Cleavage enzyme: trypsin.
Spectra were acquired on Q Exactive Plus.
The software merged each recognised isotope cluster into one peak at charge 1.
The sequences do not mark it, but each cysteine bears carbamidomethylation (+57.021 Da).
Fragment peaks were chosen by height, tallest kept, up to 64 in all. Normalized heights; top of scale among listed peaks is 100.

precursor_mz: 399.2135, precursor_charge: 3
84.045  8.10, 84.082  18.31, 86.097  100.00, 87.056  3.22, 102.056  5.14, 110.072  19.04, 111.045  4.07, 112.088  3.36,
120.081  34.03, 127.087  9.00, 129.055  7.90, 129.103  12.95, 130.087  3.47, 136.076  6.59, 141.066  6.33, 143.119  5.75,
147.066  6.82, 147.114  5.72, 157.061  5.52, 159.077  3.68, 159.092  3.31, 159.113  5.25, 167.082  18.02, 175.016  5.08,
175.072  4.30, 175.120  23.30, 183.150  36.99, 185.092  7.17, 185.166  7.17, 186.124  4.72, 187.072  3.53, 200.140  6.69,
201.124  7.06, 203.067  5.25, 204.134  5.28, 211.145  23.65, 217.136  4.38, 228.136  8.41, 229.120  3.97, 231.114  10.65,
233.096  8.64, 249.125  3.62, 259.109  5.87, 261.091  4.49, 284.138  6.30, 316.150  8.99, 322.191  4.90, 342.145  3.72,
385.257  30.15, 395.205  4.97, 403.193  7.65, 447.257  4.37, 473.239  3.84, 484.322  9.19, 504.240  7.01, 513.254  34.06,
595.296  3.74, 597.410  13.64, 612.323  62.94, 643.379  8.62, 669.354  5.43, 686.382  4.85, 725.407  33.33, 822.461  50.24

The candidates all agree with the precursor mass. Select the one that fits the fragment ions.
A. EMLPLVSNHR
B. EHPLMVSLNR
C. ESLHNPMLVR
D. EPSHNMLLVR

A
b and y ions with a match: 6 for A, 1 for B, 1 for C and 1 for D.

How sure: 99%
Annotated peaks:
m/z 84.045: E-H2O immonium
m/z 86.097: L/I immonium
m/z 87.056: N immonium
m/z 102.056: a1
m/z 110.072: H immonium
m/z 112.088: R-NH3 immonium
m/z 175.120: y1
m/z 183.150: internal-LP-CO
m/z 211.145: internal-LP
m/z 233.096: a2
m/z 261.091: b2
m/z 513.254: y4
m/z 595.296: y5-NH3
m/z 612.323: y5
m/z 725.407: y6
m/z 822.461: y7